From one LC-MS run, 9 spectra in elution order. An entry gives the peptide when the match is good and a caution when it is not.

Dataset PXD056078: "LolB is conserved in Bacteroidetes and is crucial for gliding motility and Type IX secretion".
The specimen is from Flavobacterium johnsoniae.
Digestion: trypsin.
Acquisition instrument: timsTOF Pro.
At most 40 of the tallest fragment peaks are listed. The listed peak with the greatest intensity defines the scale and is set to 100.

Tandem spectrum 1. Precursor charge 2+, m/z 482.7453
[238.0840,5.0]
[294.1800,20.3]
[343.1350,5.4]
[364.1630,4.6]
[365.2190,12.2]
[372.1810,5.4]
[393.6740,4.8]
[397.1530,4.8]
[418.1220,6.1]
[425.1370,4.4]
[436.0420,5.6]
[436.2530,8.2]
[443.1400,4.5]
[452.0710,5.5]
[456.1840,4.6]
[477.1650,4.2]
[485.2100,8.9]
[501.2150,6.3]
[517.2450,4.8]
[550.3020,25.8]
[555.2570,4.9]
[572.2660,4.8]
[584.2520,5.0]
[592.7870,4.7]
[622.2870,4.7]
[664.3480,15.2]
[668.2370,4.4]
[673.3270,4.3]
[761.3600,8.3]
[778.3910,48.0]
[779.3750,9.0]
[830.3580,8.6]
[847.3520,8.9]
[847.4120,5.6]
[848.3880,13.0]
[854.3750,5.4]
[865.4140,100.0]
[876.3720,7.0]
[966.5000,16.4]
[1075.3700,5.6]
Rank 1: VSNNNAAFK, probability 99%
Modified residues: none; Calculated monoisotopic mass: 963.4774 Da
Fragment ions: 294.18 y2 | 343.14 int NNN | 365.22 y3 | 436.25 y4 | 550.30 y5 | 664.35 y6 | 761.36 y7-NH3 | 778.39 y7 | 847.41 y8-H2O | 848.39 y8-NH3 | 865.41 y8

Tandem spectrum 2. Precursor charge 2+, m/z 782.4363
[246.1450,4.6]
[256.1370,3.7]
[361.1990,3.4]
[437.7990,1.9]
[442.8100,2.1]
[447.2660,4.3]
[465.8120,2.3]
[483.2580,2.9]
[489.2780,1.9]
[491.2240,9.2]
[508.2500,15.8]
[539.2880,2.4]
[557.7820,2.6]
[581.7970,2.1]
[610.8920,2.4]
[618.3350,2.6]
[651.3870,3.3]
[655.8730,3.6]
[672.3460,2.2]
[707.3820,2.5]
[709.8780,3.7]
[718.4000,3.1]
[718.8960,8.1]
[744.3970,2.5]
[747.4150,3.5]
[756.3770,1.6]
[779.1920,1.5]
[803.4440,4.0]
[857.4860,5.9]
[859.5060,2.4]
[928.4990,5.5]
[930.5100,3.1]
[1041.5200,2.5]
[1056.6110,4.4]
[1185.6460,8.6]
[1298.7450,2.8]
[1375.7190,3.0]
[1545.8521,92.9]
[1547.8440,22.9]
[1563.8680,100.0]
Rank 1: QHIEKAIANALEAR, probability 90%
Modified residues: none; Calculated monoisotopic mass: 1562.8529 Da
Fragment ions: 361.20 b3-H2O | 491.22 b4-NH3 | 508.25 b4 | 618.34 b5-H2O | 707.38 b6 | 718.40 y13^2 | 744.40 y7 | 803.44 b7-NH3 | 857.49 y8 | 1056.61 y10 | 1185.65 y11 | 1298.75 y12

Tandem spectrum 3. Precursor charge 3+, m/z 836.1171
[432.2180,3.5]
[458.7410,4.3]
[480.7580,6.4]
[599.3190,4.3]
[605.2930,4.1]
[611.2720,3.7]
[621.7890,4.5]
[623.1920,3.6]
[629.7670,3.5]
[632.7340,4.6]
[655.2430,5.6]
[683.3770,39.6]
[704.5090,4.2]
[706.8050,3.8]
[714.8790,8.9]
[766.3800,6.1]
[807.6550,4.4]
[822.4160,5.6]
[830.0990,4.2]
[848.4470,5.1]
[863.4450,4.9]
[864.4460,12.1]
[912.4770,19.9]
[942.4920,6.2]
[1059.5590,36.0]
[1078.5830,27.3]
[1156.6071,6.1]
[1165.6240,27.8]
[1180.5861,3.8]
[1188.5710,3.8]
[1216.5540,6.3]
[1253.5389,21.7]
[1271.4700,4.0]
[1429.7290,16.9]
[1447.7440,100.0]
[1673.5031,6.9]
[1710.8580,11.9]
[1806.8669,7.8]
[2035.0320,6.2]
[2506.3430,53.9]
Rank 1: RNYTIGGTPVPGQSPNAIPNPDLK, probability 90%
Modified residues: none; Calculated monoisotopic mass: 2505.2976 Da
Fragment ions: 432.22 b8^2 | 480.76 b9^2 | 683.38 y6 | 714.88 b14^2 | 830.10 precursor-H2O^3 | 863.45 b8 | 864.45 y17-NH3^2 | 912.48 b18^2 | 942.49 b9-H2O | 1059.56 b10 | 1078.58 y10 | 1156.61 b11 | 1165.62 y11 | 1180.59 b23^2 | 1429.73 y14-H2O | 1447.74 y14 | 1710.86 b17 | 2035.03 b20

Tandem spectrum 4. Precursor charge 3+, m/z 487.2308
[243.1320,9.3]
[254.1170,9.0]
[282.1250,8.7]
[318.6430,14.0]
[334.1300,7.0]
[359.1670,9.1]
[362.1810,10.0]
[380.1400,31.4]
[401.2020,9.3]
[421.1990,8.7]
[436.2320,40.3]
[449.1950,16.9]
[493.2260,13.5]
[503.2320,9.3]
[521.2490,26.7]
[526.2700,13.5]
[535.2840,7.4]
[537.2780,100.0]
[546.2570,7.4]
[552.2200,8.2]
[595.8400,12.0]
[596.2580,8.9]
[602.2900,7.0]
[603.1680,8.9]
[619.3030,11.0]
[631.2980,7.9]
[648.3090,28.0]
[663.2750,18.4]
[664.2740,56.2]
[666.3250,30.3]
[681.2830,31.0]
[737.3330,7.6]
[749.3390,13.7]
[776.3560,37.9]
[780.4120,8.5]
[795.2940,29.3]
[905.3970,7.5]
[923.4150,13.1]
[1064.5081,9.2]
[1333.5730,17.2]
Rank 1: EMHPWLETFNR, probability 90%
Modified residues: none; Calculated monoisotopic mass: 1458.6714 Da
Fragment ions: 380.14 b3-H2O | 421.20 int HPW | 436.23 y3 | 526.27 int PWLE | 537.28 y4 | 648.31 y5-H2O | 663.28 b5-H2O | 666.33 y5 | 681.28 b5 | 776.36 b6-H2O | 905.40 b7-H2O | 923.42 b7

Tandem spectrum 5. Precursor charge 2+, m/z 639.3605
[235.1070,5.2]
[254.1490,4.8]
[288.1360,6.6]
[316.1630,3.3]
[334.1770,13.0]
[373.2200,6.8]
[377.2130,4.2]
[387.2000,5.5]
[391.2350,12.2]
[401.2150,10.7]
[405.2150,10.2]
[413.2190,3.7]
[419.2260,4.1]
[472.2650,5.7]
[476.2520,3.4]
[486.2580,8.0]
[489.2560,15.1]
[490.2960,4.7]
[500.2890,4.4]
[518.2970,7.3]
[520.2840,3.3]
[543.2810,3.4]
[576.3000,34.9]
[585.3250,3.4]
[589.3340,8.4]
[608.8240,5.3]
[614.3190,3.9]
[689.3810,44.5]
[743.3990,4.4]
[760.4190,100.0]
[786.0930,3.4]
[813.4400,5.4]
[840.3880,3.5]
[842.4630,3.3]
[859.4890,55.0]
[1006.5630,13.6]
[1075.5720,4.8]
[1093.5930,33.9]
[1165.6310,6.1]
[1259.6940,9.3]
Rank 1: LASFVAISDVQK, probability 99%
Modified residues: none; Calculated monoisotopic mass: 1276.7027 Da
Fragment ions: 235.11 int SF | 254.15 b3-H2O | 316.16 int SFV-H2O | 334.18 int SFV | 391.24 a4 | 401.22 b4-H2O | 405.22 int ASFV | 419.23 b4 | 500.29 b5-H2O | 518.30 b5 | 576.30 y5 | 589.33 b6 | 689.38 y6 | 743.40 y7-NH3 | 760.42 y7 | 842.46 y8-NH3 | 859.49 y8 | 1006.56 y9 | 1075.57 y10-H2O | 1093.59 y10

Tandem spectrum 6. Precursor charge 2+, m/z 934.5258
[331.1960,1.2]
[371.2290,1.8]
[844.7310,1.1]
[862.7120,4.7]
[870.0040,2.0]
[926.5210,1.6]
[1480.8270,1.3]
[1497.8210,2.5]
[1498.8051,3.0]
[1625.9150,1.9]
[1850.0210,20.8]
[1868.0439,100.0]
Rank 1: ELKPGESETLQLVLSPK, probability 90%
Modified residues: none; Calculated monoisotopic mass: 1867.0302 Da
Fragment ions: 331.20 y3 | 371.23 b3 | 870.00 y16^2 | 1497.82 y14 | 1625.92 y15 | 1868.04 precursor

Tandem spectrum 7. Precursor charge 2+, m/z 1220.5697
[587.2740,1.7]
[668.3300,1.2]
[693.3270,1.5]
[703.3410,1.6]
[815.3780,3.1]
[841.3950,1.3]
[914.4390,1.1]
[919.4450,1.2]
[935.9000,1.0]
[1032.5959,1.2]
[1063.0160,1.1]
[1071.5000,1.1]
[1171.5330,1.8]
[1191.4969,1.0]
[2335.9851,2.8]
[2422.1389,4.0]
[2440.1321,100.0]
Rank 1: VGTEEAVENC(+57.02)VSVFNIESDDVK, probability 60%; or anything else, probability 40%
Fragment ions: 587.27 b6 | 668.33 b7-H2O | 815.38 b8 | 919.45 y8 | 2440.13 precursor

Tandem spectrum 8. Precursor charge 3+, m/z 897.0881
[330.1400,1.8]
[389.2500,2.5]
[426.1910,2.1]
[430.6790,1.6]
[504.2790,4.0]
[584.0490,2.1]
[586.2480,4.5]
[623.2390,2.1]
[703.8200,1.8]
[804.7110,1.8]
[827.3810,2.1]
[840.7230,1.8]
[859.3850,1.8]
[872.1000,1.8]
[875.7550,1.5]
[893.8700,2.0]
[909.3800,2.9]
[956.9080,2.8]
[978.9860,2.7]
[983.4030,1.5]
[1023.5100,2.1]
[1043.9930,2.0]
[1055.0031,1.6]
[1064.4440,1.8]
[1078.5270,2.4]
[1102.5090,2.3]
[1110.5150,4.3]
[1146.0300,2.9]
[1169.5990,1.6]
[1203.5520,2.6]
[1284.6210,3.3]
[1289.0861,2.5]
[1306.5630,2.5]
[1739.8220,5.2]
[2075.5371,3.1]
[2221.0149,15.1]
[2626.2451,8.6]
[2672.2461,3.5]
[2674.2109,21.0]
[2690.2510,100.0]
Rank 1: LGDNADM(+15.99)AM(+15.99)IELVDFNELYNGGKK, probability 90%
Modified residues: oxidation on M7 and oxidation on M9; Calculated monoisotopic mass: 2688.2411 Da
Fragment ions: 389.25 y4 | 586.25 b6 | 875.76 precursor-CH4SO^3 | 978.99 y17^2 | 1043.99 y18-NH3^2 | 1064.44 b10 | 1169.60 y10 | 1284.62 y11 | 1306.56 b12

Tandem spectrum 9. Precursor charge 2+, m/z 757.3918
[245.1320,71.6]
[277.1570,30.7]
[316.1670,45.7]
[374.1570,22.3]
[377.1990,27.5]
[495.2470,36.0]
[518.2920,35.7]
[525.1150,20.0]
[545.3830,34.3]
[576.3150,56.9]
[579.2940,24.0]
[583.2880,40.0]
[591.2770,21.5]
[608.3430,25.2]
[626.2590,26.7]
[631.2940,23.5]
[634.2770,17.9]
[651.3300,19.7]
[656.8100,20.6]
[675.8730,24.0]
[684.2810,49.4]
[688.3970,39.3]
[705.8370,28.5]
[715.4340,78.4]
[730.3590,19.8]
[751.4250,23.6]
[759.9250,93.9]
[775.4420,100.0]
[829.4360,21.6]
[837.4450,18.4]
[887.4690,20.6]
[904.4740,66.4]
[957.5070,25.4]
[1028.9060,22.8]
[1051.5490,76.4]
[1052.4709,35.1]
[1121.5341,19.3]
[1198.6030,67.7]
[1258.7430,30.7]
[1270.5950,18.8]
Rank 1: IMAFFESLGLTER, probability 98%
Modified residues: none; Calculated monoisotopic mass: 1512.7647 Da
Fragment ions: 245.13 b2 | 316.17 b3 | 518.29 y4 | 688.40 y6 | 775.44 y7 | 904.47 y8 | 1051.55 y9 | 1198.60 y10